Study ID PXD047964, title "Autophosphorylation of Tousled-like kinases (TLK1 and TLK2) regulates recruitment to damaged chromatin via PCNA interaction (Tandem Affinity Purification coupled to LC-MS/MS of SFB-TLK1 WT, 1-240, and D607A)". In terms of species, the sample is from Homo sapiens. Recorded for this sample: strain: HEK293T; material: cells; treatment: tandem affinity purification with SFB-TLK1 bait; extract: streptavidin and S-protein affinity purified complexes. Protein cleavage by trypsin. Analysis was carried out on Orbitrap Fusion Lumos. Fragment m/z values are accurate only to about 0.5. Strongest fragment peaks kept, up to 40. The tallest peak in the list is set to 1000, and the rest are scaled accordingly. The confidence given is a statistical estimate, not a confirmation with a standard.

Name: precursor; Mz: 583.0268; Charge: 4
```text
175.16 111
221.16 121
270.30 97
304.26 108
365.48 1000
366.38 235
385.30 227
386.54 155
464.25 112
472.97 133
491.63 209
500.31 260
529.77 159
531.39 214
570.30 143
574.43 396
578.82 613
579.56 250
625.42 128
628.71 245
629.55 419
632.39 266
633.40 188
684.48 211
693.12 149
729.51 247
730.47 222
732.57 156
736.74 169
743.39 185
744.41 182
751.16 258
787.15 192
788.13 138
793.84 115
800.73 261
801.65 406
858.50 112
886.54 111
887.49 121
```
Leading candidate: RIN(+0.98)N(+0.98)EDNSQFKDHPTLNER
Est. probability: 80%
Not ruled out: RIN(+0.98)NEDN(+0.98)SQFKDHPTLNER (10%)
The doubt is over which residue is modified.
Protein match: Serine/threonine-protein kinase tousled-like 1 (TLK1, Q9UKI8)
Taxon: Homo sapiens
Measured neutral mass: 2328.078 Da
Fragment annotation for the leading candidate: y1 +R at 175.16, y2 +E at 304.26, y4 +LN at 531.39, y5 +T at 632.39, y6 +P at 729.51, y6²⁺ at 365.48, y11²⁺ at 693.12, y12²⁺ +S at 736.74, b2 +RI at 270.30, b3 +N(+0.98) at 385.30, b4 +N(+0.98) at 500.31, b7 +EDN at 858.50, b12²⁺ at 732.57, y12³⁺ or y8²⁺ at 491.63, prec-H2O⁴⁺ at 578.82